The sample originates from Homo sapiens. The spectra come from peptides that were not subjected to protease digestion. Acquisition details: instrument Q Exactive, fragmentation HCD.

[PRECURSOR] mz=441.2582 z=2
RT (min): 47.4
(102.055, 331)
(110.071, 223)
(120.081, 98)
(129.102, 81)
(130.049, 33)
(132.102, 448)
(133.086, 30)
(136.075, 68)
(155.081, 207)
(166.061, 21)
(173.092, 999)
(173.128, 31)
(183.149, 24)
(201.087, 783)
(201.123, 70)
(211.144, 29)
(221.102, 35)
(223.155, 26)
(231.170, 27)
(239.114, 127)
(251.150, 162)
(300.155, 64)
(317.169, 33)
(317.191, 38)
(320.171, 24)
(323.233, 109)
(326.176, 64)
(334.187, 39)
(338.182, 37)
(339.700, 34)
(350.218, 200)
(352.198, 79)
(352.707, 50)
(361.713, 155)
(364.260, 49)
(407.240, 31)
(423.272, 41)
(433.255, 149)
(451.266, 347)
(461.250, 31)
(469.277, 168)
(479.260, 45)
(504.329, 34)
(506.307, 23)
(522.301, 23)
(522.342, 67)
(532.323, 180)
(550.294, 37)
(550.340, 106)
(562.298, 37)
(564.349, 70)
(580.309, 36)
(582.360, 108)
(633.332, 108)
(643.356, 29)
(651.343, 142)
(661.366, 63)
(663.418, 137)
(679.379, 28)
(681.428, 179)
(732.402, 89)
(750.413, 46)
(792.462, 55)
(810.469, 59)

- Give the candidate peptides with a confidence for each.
  AEVLHTVL [0.99]

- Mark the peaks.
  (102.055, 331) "imm. E"
(110.071, 223) "imm. H"
(120.081, 98) "?"
(129.102, 81) "?"
(130.049, 33) "?"
(132.102, 448) "y1"
(133.086, 30) "?"
(136.075, 68) "?"
(155.081, 207) "?"
(166.061, 21) "?"
(173.092, 999) "a2"
(173.128, 31) "internal-TV-CO"
(183.149, 24) "?"
(201.087, 783) "b2"
(201.123, 70) "internal-TV"
(211.144, 29) "?"
(221.102, 35) "internal-HT-H2O"
(223.155, 26) "internal-LH-CO"
(231.170, 27) "y2"
(239.114, 127) "internal-HT"
(251.150, 162) "internal-LH"
(300.155, 64) "b3"
(317.169, 33) "b6-H2O^2"
(317.191, 38) "?"
(320.171, 24) "internal-HTV-H2O"
(323.233, 109) "?"
(326.176, 64) "b6^2"
(334.187, 39) "internal-LHT-H2O"
(338.182, 37) "internal-HTV"
(339.700, 34) "?"
(350.218, 200) "internal-VLH"
(352.198, 79) "internal-LHT"
(352.707, 50) "?"
(361.713, 155) "?"
(364.260, 49) "?"
(407.240, 31) "?"
(423.272, 41) "?"
(433.255, 149) "?"
(451.266, 347) "y4-H2O"
(461.250, 31) "?"
(469.277, 168) "y4"
(479.260, 45) "internal-EVLH"
(504.329, 34) "?"
(506.307, 23) "?"
(522.301, 23) "a5"
(522.342, 67) "?"
(532.323, 180) "?"
(550.294, 37) "b5"
(550.340, 106) "?"
(562.298, 37) "?"
(564.349, 70) "y5-H2O"
(580.309, 36) "?"
(582.360, 108) "y5"
(633.332, 108) "b6-H2O"
(643.356, 29) "?"
(651.343, 142) "b6"
(661.366, 63) "?"
(663.418, 137) "y6-H2O"
(679.379, 28) "?"
(681.428, 179) "y6"
(732.402, 89) "b7-H2O"
(750.413, 46) "b7"
(792.462, 55) "y7-H2O"
(810.469, 59) "y7"